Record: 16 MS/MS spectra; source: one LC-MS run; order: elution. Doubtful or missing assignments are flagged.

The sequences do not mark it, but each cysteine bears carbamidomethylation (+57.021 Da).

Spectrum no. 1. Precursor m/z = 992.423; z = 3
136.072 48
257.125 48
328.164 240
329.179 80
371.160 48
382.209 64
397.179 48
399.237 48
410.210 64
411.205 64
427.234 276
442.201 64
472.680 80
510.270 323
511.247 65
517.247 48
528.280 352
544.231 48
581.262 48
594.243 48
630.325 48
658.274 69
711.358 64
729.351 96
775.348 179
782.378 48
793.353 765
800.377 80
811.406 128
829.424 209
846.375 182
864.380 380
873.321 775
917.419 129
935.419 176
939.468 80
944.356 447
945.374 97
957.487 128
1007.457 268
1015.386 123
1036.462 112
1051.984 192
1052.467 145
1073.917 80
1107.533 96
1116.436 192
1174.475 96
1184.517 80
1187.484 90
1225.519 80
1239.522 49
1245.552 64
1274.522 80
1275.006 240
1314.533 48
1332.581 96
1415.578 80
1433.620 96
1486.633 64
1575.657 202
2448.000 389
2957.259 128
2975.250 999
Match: AQQVTPGFGAGGNAQDDSSATAAPDS[Phospho]M[Oxidation]TAR (tentative, 55%); AQQVTPGFGAGGNAQDDSSATAAPDSM[Oxidation]T[Phospho]AR (doubtful, 35%)
Too few site-determining ions to place the modification firmly.
Matched peaks (top candidate): 2975.250 -> parent, 873.321 -> y7, 944.356 -> y8, 2448.000 -> y25, 528.280 -> b5, 510.270 -> b5-H2O, 427.234 -> b4, 1275.006 -> y26^2+, 328.164 -> b3, 829.424 -> b8, 1116.436 -> y10, 846.375 -> y8-H3PO4, 775.348 -> y7-H3PO4, 917.419 -> y9-H3PO4, 957.487 -> b10, 811.406 -> b8-H2O, 1015.386 -> y9, 1187.484 -> y11, 472.680 -> y8^2+, 939.468 -> b10-H2O, 1073.917 -> y22^2+, 1274.522 -> y12, 511.247 -> b5-NH3, 410.210 -> b4-NH3, 257.125 -> internal QQ, 399.237 -> a4, 594.243 -> y11^2+

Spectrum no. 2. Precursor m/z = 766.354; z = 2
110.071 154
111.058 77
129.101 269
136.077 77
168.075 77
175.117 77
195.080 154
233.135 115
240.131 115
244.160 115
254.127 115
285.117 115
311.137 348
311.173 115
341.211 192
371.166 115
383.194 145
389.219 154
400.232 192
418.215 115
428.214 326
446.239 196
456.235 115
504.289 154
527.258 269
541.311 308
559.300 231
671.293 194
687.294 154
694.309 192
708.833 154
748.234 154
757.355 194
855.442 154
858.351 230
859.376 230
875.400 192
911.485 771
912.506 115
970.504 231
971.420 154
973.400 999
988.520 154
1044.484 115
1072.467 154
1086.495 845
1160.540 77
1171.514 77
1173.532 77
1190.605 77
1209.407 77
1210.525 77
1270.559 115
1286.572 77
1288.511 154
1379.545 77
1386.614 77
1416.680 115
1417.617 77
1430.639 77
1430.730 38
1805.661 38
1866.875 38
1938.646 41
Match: TGSTVIGGTSS[Phospho]PYKP (leaning, 80%); TGSTVIGGTS[Phospho]SPYKP (doubtful, 10%); TGSTVIGGT[Phospho]SSPYKP (doubtful, 5%)
Too few site-determining ions to place the modification firmly.
Matched peaks (top candidate): 973.400 -> y9, 1086.495 -> y10, 428.214 -> b5-H2O, 541.311 -> b6-H2O, 559.300 -> b6, 859.376 -> y7, 671.293 -> y5, 757.355 -> parent-H2O^2+, 708.833 -> b14^2+, 389.219 -> y3-H2O, 504.289 -> y4, 988.520 -> y10-H3PO4, 1270.559 -> b13-H2O, 1416.680 -> b14, 136.077 -> Imm-Y, 1190.605 -> b13-H3PO4, 1430.639 -> y14

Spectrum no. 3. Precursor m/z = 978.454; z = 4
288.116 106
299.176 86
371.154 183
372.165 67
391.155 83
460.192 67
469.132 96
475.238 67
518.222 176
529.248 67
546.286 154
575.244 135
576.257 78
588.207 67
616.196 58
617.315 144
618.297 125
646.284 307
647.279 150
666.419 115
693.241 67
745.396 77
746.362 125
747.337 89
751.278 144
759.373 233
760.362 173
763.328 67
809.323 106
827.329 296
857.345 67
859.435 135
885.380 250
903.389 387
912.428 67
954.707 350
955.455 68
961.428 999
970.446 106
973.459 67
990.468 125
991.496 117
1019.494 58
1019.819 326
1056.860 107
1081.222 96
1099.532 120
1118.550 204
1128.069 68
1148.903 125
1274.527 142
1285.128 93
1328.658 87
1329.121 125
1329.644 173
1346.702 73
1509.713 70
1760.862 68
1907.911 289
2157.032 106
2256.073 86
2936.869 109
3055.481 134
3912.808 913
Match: S[Phospho]VSDFGAIGDNLSGASVVSGHDHLYNLQMLEAAYHR (tentative, 50%); SVS[Phospho]DFGAIGDNLSGASVVSGHDHLYNLQMLEAAYHR (doubtful, 35%)
Too few site-determining ions to place the modification firmly.
Matched peaks (top candidate): 646.284 -> b7-H3PO4, 759.373 -> b8-H3PO4, 1118.550 -> y9, 371.154 -> b4-H3PO4, 518.222 -> b5-H3PO4, 546.286 -> y4, 617.315 -> y5, 859.435 -> y7, 575.244 -> b6-H3PO4, 746.362 -> y6, 990.468 -> y8, 970.446 -> b21-H3PO4^2+, 469.132 -> b4, 1328.658 -> y11-NH3, 973.459 -> y8-NH3, 372.165 -> internal AYH, 475.238 -> y3, 588.207 -> a5, 857.345 -> b8, 529.248 -> y4-NH3, 616.196 -> b5

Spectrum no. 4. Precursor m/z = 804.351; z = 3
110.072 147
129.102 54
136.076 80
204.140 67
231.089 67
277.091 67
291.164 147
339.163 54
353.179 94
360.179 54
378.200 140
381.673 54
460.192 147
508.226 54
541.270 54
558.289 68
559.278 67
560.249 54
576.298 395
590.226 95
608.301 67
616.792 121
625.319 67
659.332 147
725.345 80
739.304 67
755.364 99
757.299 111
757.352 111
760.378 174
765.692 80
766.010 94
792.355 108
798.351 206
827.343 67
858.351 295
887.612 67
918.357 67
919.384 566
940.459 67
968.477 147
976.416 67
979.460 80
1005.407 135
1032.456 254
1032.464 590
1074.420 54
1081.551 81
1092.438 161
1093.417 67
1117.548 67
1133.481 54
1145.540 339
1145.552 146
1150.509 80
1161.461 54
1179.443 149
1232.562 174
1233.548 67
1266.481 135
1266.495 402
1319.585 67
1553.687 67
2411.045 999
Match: M[Oxidation]EEERVELLSSSM[Oxidation]TT[Phospho]PTSSGK (confident, 98%)
Mods: oxidation on M1, oxidation on M13 and phosphorylation on T15
Calculated mass: 2410.0281 Da
Matched intensity: 54%
Backbone bonds with an ion: 11 of 20
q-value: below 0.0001
Stretches of unproven order: M1-E7, P16-T17, S19-K21
Matched peaks: 1032.464 -> b8, 919.384 -> b7, 1266.495 -> y12, 576.298 -> y6, 858.351 -> y8, 798.351 -> parent-H2O^3+, 760.378 -> y8-H3PO4, 1232.562 -> b10, 1092.438 -> y10, 1179.443 -> y11, 291.164 -> y3, 460.192 -> b7^2+, 659.332 -> y7-H3PO4, 1145.552 -> b9, 378.200 -> y4, 1005.407 -> y9, 616.792 -> b10^2+, 757.299 -> y7, 590.226 -> y11^2+, 1081.551 -> b9-CH4SO, 558.289 -> y6-H2O, 559.278 -> y6-NH3, 739.304 -> y7-H2O, 1117.548 -> a9, 1553.687 -> b13, 1074.420 -> y10-H2O, 129.102 -> y1-H2O, 508.226 -> b8-NH3^2+, 1161.461 -> y11-H2O

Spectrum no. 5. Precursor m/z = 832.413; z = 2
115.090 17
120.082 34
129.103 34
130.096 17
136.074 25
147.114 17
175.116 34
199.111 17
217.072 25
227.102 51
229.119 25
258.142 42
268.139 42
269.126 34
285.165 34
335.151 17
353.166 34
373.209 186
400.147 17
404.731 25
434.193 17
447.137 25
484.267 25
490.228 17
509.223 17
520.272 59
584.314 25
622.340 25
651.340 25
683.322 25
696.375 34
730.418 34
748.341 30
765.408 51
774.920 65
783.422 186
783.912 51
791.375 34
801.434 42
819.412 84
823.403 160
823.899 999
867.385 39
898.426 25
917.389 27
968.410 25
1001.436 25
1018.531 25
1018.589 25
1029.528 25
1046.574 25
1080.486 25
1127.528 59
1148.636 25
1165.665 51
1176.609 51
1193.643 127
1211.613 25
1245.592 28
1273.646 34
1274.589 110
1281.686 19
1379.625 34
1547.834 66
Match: QRPVSQS[Phospho]APLFPEK (fairly confident, 95%)
Mods: phosphorylation on S7
Calculated mass: 1662.8131 Da
Matched intensity: 64%
Backbone bonds with an ion: 6 of 13
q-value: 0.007
Stretches of unproven order: Q1-R2, P3-Q6, S7-A8, P9-L10, P12-E13
Matched peaks: 823.899 -> parent-NH3^2+, 373.209 -> y3, 783.422 -> parent-H3PO4^2+, 823.403 -> parent-H2O^2+, 1193.643 -> b11-H3PO4, 1274.589 -> b11-NH3, 520.272 -> y4, 1127.528 -> b10-NH3, 227.102 -> internal PE, 765.408 -> b7-H3PO4, 258.142 -> y2-H2O, 268.139 -> b2-NH3, 120.082 -> Imm-F, 129.103 -> y1-H2O, 285.165 -> b2, 696.375 -> b6, 730.418 -> y6, 917.389 -> b8-NH3, 1046.574 -> b10-H3PO4, 1281.686 -> y12-H3PO4, 147.114 -> y1

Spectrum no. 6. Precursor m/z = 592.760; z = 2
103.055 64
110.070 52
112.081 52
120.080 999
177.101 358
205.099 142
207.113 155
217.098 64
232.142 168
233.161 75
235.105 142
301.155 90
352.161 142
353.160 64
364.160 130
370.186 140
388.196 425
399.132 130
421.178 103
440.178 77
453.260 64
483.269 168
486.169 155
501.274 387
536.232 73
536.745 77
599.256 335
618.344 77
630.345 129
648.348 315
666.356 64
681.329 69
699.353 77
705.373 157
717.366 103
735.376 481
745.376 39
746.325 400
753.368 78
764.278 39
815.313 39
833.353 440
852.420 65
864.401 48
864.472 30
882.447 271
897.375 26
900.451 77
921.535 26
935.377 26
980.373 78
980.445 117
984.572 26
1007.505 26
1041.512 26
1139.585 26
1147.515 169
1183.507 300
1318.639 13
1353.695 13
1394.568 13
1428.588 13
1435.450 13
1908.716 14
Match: GFFSFLSS[Phospho]GR (fairly confident, 90%); GFFSFLS[Phospho]SGR (doubtful, 10%)
Too few site-determining ions to place the modification firmly.
Mods: phosphorylation on S8
Calculated mass: 1183.5063 Da
Matched intensity: 61%
Backbone bonds with an ion: 7 of 9
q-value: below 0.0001
Stretches of unproven order: G1-F2, G9-R10
Matched peaks (top candidate): 120.080 -> Imm-F, 735.376 -> y7-H3PO4, 833.353 -> y7, 388.196 -> y4-H3PO4, 746.325 -> y6, 501.274 -> y5-H3PO4, 177.101 -> a2, 599.256 -> y5, 648.348 -> y6-H3PO4, 882.447 -> y8-H3PO4, 232.142 -> y2, 486.169 -> y4, 205.099 -> b2, 352.161 -> b3, 399.132 -> y3, 699.353 -> b6, 681.329 -> b6-H2O, 935.377 -> b8-H2O

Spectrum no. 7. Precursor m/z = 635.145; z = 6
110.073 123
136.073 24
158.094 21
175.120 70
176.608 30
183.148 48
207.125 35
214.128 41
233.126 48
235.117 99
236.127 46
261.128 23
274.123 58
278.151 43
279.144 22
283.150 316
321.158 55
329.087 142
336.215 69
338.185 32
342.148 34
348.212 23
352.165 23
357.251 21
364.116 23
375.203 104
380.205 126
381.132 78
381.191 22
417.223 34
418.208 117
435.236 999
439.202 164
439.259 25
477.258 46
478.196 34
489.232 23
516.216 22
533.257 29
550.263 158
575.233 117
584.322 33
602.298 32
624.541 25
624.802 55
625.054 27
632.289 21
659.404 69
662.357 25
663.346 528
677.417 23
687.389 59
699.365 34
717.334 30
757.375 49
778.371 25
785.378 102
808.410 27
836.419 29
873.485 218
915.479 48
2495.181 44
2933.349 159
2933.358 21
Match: RGS[Phospho]PPPIPHENHM[Oxidation]LPHLHVDHPPPM[Oxidation]PLLDPYR (fairly confident, 90%)
Mods: phosphorylation on S3, oxidation on M13 and oxidation on M25
Calculated mass: 3804.8171 Da
Matched intensity: 75%
Backbone bonds with an ion: 12 of 31
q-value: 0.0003
Stretches of unproven order: R1-G2, P6-I7, P8-M13, L14-H21, P22-M25, P26-L27
Matched peaks: 435.236 -> y3, 663.346 -> y5, 283.150 -> b3-H3PO4, 873.485 -> y7, 439.202 -> internal PPPM[Oxidation], 2933.349 -> b25, 550.263 -> y4, 380.205 -> b4-H3PO4, 110.073 -> Imm-H, 575.233 -> b5, 418.208 -> y3-NH3, 785.378 -> b7, 235.117 -> internal PH, 381.132 -> b3, 175.120 -> y1, 687.389 -> b7-H3PO4, 321.158 -> y2-NH3, 757.375 -> a7, 477.258 -> b5-H3PO4, 2495.181 -> b21, 214.128 -> b2, 207.125 -> internal PH-CO, 342.148 -> internal PPM[Oxidation], 417.223 -> y3-H2O, 338.185 -> y2, 439.259 -> internal PLLD, 136.073 -> Imm-Y, 489.232 -> internal LDPY, 261.128 -> internal M[Oxidation]L, 352.165 -> internal HVD, 516.216 -> b13^3+, 158.094 -> y1-NH3

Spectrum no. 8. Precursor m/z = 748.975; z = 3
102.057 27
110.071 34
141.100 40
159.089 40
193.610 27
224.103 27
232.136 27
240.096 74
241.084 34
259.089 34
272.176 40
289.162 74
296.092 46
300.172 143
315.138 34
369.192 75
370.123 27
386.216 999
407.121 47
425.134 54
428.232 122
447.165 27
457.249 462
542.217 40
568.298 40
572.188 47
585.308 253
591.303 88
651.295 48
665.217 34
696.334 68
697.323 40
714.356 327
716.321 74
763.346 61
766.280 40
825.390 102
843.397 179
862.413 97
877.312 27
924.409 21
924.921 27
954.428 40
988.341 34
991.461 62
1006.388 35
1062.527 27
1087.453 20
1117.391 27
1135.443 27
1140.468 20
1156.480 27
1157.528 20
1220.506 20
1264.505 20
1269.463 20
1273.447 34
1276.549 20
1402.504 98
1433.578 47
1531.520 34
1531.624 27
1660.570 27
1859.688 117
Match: LWQYGDVES[Phospho]DEEEQAPGGR (confident, 99%)
Mods: phosphorylation on S9
Calculated mass: 2243.9008 Da
Matched intensity: 75%
Backbone bonds with an ion: 14 of 18
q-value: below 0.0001
Stretches of unproven order: L1-W2, G5-D6, D10-E11, G18-R19
Matched peaks: 386.216 -> y4, 457.249 -> y5, 714.356 -> y7, 585.308 -> y6, 843.397 -> y8, 300.172 -> b2, 428.232 -> b3, 1859.688 -> b15, 825.390 -> y8-H2O, 1402.504 -> b11, 862.413 -> b7, 591.303 -> b4, 369.192 -> y4-NH3, 716.321 -> parent-H3PO4^3+, 289.162 -> y3, 696.334 -> y7-H2O, 991.461 -> b8, 763.346 -> b6, 1433.578 -> b12-H3PO4, 159.089 -> Imm-W, 272.176 -> a2, 697.323 -> y7-NH3, 954.428 -> y9-H2O, 1156.480 -> y11-H3PO4, 193.610 -> y4^2+, 232.136 -> y2, 1087.453 -> y10

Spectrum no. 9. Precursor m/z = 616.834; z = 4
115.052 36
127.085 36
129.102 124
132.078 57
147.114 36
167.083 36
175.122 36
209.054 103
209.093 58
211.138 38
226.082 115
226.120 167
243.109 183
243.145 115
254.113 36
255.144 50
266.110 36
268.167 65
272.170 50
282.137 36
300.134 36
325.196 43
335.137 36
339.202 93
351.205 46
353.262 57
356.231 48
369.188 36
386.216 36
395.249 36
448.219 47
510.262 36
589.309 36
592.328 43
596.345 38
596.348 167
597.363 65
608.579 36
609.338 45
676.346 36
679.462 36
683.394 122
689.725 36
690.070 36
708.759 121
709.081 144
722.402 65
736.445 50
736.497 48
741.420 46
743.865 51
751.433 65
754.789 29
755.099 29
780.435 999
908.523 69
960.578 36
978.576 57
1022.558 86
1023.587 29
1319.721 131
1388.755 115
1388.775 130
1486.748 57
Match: NQGPLINKIPS[Phospho]SINKPSPINPR (tentative, 50%); NQGPLINKIPSS[Phospho]INKPSPINPR (tentative, 45%)
Too few site-determining ions to place the modification firmly.
Matched peaks (top candidate): 780.435 -> y7, 243.109 -> b2, 596.348 -> y5, 683.394 -> y6, 1388.755 -> y13-H3PO4, 226.082 -> b2-NH3, 243.145 -> internal NK, 1022.558 -> y9, 908.523 -> y8, 268.167 -> internal GPL, 722.402 -> y19^3+, 751.433 -> y14-H3PO4^2+, 978.576 -> b9, 1486.748 -> y13, 743.865 -> y13^2+, 255.144 -> y2-NH3, 272.170 -> y2, 356.231 -> internal INK, 741.420 -> y20^3+, 592.328 -> parent-H3PO4^4+, 300.134 -> b3, 369.188 -> y3-NH3, 386.216 -> y3, 510.262 -> b5, 960.578 -> b9-H2O

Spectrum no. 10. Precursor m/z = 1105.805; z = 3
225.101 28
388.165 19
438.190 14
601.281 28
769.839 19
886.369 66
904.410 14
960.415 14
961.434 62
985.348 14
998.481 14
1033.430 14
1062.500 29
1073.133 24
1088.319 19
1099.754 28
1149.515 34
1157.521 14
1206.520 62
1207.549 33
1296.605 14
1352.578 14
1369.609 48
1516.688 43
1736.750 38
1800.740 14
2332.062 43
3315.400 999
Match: SHYGGVSESPPS[Phospho]NSIGYFYGSTPENHSSYK (doubtful, 35%); SHYGGVSESPPSNS[Phospho]IGYFYGSTPENHSSYK (doubtful, 30%); SHYGGVSES[Phospho]PPSNSIGYFYGSTPENHSSYK (doubtful, 15%); SHYGGVS[Phospho]ESPPSNSIGYFYGSTPENHSSYK (doubtful, 5%)
Too few site-determining ions to place the modification firmly.
Matched peaks (top candidate): 3315.400 -> parent, 886.369 -> b9-H2O, 961.434 -> y8, 1206.520 -> y11, 1369.609 -> y12, 1516.688 -> y13, 1736.750 -> y15, 1149.515 -> y10, 1062.500 -> y9, 225.101 -> b2, 601.281 -> b6, 1073.133 -> parent-H3PO4^3+, 388.165 -> b3, 769.839 -> b16-H3PO4^2+, 1157.521 -> y21-H3PO4^2+, 960.415 -> y17-NH3^2+, 1352.578 -> y12-NH3

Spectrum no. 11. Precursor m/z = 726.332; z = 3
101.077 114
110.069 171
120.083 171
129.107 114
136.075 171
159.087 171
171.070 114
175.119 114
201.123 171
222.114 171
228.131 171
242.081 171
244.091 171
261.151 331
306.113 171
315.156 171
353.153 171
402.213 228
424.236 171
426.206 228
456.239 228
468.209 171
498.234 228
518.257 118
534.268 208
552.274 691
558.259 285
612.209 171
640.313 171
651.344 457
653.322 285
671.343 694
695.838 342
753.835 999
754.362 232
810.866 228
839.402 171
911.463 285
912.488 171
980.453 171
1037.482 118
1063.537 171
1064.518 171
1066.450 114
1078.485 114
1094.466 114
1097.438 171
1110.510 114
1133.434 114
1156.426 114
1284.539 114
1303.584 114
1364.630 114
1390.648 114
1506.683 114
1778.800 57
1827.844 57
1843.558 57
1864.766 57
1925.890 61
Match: AGDSVQLPTETS[Phospho]PYVQYNK (leaning, 65%); AGDSVQLPTET[Phospho]SPYVQYNK (doubtful, 15%); AGDSVQLPT[Phospho]ETSPYVQYNK (doubtful, 5%)
Too few site-determining ions to place the modification firmly.
Matched peaks (top candidate): 753.835 -> y12^2+, 671.343 -> b7, 552.274 -> y4, 651.344 -> y5, 261.151 -> y2, 558.259 -> b6, 653.322 -> b7-H2O, 911.463 -> y7, 456.239 -> y7^2+, 534.268 -> y4-H2O, 136.075 -> Imm-Y, 244.091 -> b3, 980.453 -> b10-H2O

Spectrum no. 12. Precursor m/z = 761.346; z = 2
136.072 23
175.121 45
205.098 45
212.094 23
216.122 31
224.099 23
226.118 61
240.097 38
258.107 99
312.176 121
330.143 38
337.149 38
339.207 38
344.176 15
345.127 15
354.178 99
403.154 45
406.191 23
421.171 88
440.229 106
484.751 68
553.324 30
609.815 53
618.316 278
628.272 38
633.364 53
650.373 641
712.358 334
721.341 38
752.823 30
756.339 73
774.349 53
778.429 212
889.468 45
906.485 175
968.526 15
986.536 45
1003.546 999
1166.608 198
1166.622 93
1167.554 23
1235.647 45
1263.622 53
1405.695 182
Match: TSS[Phospho]YPQQPLQHR (fairly confident, 95%)
Mods: phosphorylation on S3
Calculated mass: 1520.6773 Da
Matched intensity: 76%
Backbone bonds with an ion: 9 of 11
Stretches of unproven order: T1-S3
Matched peaks: 1003.546 -> y8, 650.373 -> y5, 712.358 -> parent-H3PO4^2+, 618.316 -> y10-H3PO4^2+, 778.429 -> y6, 1166.608 -> y9, 906.485 -> y7, 312.176 -> y2, 440.229 -> y3, 354.178 -> internal PQQ, 258.107 -> b3-H3PO4, 421.171 -> b4-H3PO4, 226.118 -> internal PQ, 774.349 -> b7-H3PO4, 175.121 -> y1, 889.468 -> y7-NH3, 1235.647 -> y10-H3PO4, 553.324 -> y4, 752.823 -> parent-NH3^2+

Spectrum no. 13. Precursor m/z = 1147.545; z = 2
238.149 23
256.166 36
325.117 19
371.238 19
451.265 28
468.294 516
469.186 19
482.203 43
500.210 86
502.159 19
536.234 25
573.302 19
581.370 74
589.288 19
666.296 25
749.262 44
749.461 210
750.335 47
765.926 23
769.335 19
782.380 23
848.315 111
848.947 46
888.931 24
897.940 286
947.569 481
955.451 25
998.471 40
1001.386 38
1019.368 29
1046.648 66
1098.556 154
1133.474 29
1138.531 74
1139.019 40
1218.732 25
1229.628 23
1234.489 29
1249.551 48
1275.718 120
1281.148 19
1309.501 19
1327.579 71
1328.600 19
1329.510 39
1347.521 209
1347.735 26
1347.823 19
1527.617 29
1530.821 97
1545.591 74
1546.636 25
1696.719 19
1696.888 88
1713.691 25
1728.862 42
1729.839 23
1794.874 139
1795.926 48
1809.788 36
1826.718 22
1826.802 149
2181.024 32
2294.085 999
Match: [Acetyl]-AANSNPS[Phospho]PSAGGDVPTPALPPVR (confident, 99%)
Mods: acetylation on the N-terminus and phosphorylation on S7
Calculated mass: 2293.0740 Da
Matched intensity: 83%
Backbone bonds with an ion: 11 of 22
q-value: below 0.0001
Stretches of unproven order: A2-N3, S4-N5, P6-S7, P8-A10, G11-D13, P15-T16, P17-A18, P21-R23
Matched peaks: 2294.085 -> parent, 468.294 -> y4, 947.569 -> y9, 897.940 -> y18^2+, 749.461 -> y7, 1347.521 -> b14, 1098.556 -> parent-H3PO4^2+, 1826.802 -> b19, 1794.874 -> y18, 1275.718 -> y13, 1530.821 -> y16, 1696.888 -> y18-H3PO4, 500.210 -> b5, 1545.591 -> b16, 581.370 -> y5, 1138.531 -> parent-H2O^2+, 1046.648 -> y10, 1249.551 -> b14-H3PO4, 848.947 -> y18-H3PO4^2+, 482.203 -> b5-H2O, 1139.019 -> parent-NH3^2+, 998.471 -> y20^2+, 1329.510 -> b14-H2O, 1001.386 -> b10-H2O, 1809.788 -> b19-NH3, 2181.024 -> y22, 1019.368 -> b10, 1527.617 -> b16-H2O, 451.265 -> y4-NH3, 666.296 -> b7-H3PO4, 1713.691 -> b18, 888.931 -> y18-H2O^2+, 765.926 -> y16^2+, 1696.719 -> b18-NH3, 371.238 -> y3

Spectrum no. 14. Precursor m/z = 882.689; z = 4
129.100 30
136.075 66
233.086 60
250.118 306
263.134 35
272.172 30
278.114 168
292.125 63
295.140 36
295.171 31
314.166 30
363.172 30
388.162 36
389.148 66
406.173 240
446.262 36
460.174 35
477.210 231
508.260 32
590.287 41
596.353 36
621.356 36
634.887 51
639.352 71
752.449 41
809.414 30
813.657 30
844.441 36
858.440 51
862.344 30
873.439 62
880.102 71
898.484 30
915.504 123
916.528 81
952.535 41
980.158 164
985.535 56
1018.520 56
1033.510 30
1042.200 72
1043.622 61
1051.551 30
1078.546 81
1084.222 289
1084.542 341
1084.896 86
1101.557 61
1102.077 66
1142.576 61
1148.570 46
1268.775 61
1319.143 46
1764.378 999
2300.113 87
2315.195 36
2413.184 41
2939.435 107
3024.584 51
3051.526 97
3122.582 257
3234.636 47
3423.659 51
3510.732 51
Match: NYQAISTISHISFAEDESVS[Phospho]PKKPTSIAEVAK (leaning, 65%); NYQAISTISHISFAEDES[Phospho]VSPKKPTSIAEVAK (doubtful, 20%)
Too few site-determining ions to place the modification firmly.
Matched peaks (top candidate): 1764.378 -> parent^2+, 250.118 -> a2, 1084.222 -> y30^3+, 3122.582 -> y29, 406.173 -> b3, 477.210 -> b4, 278.114 -> b2, 980.158 -> y27^3+, 915.504 -> y9, 3051.526 -> y28, 2300.113 -> y21, 136.075 -> Imm-Y, 389.148 -> b3-NH3, 873.439 -> b8-H2O, 1101.557 -> y21-H3PO4^2+, 1043.622 -> y10, 1268.775 -> y12, 634.887 -> y12^2+, 3024.584 -> y29-H3PO4, 1319.143 -> y24^2+, 2413.184 -> y22, 590.287 -> b5, 388.162 -> b3-H2O, 446.262 -> y4, 2315.195 -> y22-H3PO4, 460.174 -> b4-NH3, 898.484 -> y9-NH3, 1033.510 -> y19^2+

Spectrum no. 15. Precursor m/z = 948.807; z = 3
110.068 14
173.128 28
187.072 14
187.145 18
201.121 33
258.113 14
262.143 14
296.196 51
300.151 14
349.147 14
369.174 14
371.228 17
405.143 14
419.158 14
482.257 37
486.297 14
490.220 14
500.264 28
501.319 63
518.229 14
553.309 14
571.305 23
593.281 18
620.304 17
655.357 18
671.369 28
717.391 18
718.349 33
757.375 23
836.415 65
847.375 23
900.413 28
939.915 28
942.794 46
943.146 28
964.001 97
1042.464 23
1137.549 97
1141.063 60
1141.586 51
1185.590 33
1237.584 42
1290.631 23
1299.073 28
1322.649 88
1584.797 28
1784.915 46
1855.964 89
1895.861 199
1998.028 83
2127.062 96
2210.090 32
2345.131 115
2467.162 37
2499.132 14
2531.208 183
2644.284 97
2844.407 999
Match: VTIGEAM[Oxidation]EAAALSAGDRPLEETDAAAIR (confident, 99%)
Mods: oxidation on M7
Calculated mass: 2843.3971 Da
Matched intensity: 80%
Backbone bonds with an ion: 17 of 27
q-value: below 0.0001
Stretches of unproven order: V1-T2, G15-D16, P18-E21, T22-D23, A24-R28
Matched peaks: 2844.407 -> parent, 2531.208 -> y25, 2345.131 -> y23, 964.001 -> y19^2+, 1137.549 -> y22^2+, 2644.284 -> y26, 2127.062 -> y21, 1855.964 -> y18, 1322.649 -> y26^2+, 1998.028 -> y20, 836.415 -> y16^2+, 501.319 -> y5, 296.196 -> b3-H2O, 942.794 -> parent-H2O^3+, 1784.915 -> y17, 1237.584 -> y24^2+, 482.257 -> b5-H2O, 201.121 -> b2, 1185.590 -> y11, 718.349 -> b7, 2210.090 -> y22-CH4SO, 173.128 -> a2, 500.264 -> b5, 671.369 -> y12^2+, 900.413 -> b9-H2O, 943.146 -> parent-NH3^3+, 1584.797 -> y15, 571.305 -> b6, 757.375 -> y14^2+, 847.375 -> b8, 717.391 -> y7, 371.228 -> b4, 187.072 -> internal GE, 405.143 -> internal GEAM[Oxidation], 419.158 -> internal AM[Oxidation]EA

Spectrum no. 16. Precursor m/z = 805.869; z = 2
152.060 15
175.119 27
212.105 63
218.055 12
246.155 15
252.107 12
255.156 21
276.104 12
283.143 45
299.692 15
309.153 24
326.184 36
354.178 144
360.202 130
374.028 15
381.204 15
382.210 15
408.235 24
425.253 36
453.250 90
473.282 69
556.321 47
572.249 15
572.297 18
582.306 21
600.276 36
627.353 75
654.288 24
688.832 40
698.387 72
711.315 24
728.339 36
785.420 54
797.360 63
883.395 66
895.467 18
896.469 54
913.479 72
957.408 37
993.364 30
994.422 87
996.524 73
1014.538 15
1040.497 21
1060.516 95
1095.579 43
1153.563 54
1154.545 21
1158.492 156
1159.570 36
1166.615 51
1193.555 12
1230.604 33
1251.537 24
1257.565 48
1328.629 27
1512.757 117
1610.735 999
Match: GGPAAVM[Oxidation]QSAAT[Phospho]LNAR (confident, 99%)
Mods: oxidation on M7 and phosphorylation on T12
Calculated mass: 1609.7284 Da
Matched intensity: 79%
Backbone bonds with an ion: 11 of 15
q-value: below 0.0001
Stretches of unproven order: G1-P3, S9-A11
Matched peaks: 1610.735 -> parent, 1158.492 -> y10, 354.178 -> b5, 360.202 -> y3, 1060.516 -> y10-H3PO4, 453.250 -> b6, 994.422 -> y9-NH3, 627.353 -> y6-H3PO4, 698.387 -> y7-H3PO4, 913.479 -> y9-H3PO4, 473.282 -> y4, 883.395 -> y8, 212.105 -> b3, 797.360 -> parent-NH3^2+, 1153.563 -> b13-H3PO4, 785.420 -> y8-H3PO4, 1257.565 -> y11, 556.321 -> y5-H3PO4, 283.143 -> b4, 600.276 -> b7, 728.339 -> b8, 1159.570 -> y11-H3PO4, 326.184 -> a5, 425.253 -> a6, 1230.604 -> y12-H3PO4, 175.119 -> y1, 1328.629 -> y12, 711.315 -> b8-NH3, 654.288 -> y5, 1251.537 -> b13, 1040.497 -> b12-H3PO4, 246.155 -> y2

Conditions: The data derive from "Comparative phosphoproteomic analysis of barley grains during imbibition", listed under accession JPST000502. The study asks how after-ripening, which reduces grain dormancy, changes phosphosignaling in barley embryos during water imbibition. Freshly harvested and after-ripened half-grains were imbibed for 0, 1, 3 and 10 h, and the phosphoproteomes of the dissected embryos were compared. The sample: organism: Hordeum vulgare; strain: Golden Promise; material: embryo; extract: phosphopeptide enrichment (HAMMOC, titania). Digested with trypsin. The data come from TripleTOF 5600.